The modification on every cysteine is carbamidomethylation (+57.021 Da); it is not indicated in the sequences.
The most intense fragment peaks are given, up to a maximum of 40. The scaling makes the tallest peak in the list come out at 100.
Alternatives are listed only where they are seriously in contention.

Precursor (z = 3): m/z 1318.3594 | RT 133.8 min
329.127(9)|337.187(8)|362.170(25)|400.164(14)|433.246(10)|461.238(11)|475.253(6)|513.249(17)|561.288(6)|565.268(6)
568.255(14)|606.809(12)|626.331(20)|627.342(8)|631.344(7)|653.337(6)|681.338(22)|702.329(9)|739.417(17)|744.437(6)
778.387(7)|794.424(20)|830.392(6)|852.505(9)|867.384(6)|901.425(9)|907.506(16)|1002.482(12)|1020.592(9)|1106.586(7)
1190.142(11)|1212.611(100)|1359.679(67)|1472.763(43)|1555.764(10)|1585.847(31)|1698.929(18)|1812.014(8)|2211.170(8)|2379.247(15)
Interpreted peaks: 565.268 [y4+], 702.329 [y5+ +H], 830.392 [y6+ +Q], 901.425 [y7+ +A], 1002.482 [y8+ +T], 1212.611 [y10+ +PL], 606.809 [y10++], 1359.679 [y11+ +F], 1472.763 [y12+ +L], 1585.847 [y13+ +L], 1698.929 [y14+ +L], 1812.014 [y15+ +L], 2211.170 [y19+], 2379.247 [y21+ +PA], 1190.142 [y21++], 362.170 [b3+ +FVD], 461.238 [b4+ +V], 631.344 [b6+ +LG], 433.246 [a4+], 329.127 [int(PAC)], 337.187 [int(PAPA)], 400.164 [int(APAC)], 513.249 [int(PACAL)], 568.255 [int(PAPACA)], 626.331 [int(PACALL)]
Ranked matches:
1) FVDVLGLEEESLGSVPAPACALLLLFPLTAQHENFR | 90%
PTMs: only the fixed ones | Elemental formula: C181H282N44O53S | Theoretical neutral mass: 3952.0445 Da | Error: +3.0 ppm | Share of listed intensity explained: 76% | Backbone bonds with an ion: 16 of 35 | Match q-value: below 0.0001 | Source protein: Ubiquitin carboxyl-terminal hydrolase isozyme L1 (UCHL1, P09936) | Protein positions: 28-63 | Taxon: Homo sapiens | Neutral mass: 3952.056 Da | Residues whose order the peaks leave open: F1-D3, L5-G6, L7-V15, P16-A17, P18-A21, P27-L28, E33-R36

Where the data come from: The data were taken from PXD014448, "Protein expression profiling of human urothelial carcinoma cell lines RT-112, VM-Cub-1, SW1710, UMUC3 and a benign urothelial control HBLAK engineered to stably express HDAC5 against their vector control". Sample source (organism): Homo sapiens. Sample conditions: strain: UM-UC-3; material: cultured cells; genotype: empty vector control; health: urothelial carcinoma; medium: DMEM GlutaMAX with 10% fetal calf serum. For digestion, trypsin was used. Instrument used: Q Exactive. Fragmentation used: HCD.